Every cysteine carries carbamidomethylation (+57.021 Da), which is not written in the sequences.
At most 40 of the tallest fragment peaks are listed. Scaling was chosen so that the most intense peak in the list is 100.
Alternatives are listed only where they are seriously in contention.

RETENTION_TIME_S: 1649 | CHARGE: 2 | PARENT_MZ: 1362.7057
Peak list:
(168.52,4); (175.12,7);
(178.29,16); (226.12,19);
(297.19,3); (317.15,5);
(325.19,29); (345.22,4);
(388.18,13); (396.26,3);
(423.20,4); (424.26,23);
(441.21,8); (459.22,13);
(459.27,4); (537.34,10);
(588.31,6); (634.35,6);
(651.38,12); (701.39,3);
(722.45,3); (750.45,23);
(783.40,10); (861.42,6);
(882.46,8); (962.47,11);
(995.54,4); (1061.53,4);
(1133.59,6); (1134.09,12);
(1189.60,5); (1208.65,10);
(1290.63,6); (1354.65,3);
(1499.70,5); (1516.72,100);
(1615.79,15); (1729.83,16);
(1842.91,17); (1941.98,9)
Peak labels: 175.12: y1 +R | 345.22: y3 +GL | 459.27: y4 +N | 588.31: y5 +E | 701.39: y6 +L | 861.42: y7 +C | 962.47: y8 +T | 1061.53: y9 +V | 1189.60: y10 +Q | 1290.63: y11 +T | 1516.72: y13 +PE | 1615.79: y14 +V | 1729.83: y15 +N | 1842.91: y16 +L | 1941.98: y17 +V | 1133.59: y20++ +PQV | 317.15: b3 +STQ | 388.18: b4 +A | 459.22: b5 +A | 783.40: b8 +PQV | 882.46: b9 +V | 995.54: b10 +L | 1208.65: b12 +NV | 1499.70: y13-NH3 | 441.21: b5-H2O | 226.12: internal-PQ | 325.19: internal-PQV | 424.26: internal-PQVV | 537.34: internal-PQVVL | 651.38: internal-PQVVLN | 1134.09: y20++ 13C
Shortlist:
#1 STQAAPQVVLNVPETQVTCLENGLR 0.99
Mods: only the fixed ones
Elemental formula: C115H194N34O40S
Mass error: +2.1 ppm
Share of listed intensity explained: 86%
Order not shown by the fragments: S1-Q3, P6-V8, P13-E14, G23-L24

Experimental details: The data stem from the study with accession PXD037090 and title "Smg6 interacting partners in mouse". Sample organism: Mus musculus. The sample: material: chromatoid body from testis; genotype: Smg6 germ-cell conditional knockout (Ngn3-Cre); extract: DDX4 immunoprecipitation (chromatoid body isolation). The proteins had been digested by trypsin. Instrument: LTQ Orbitrap Elite (fragmentation by HCD).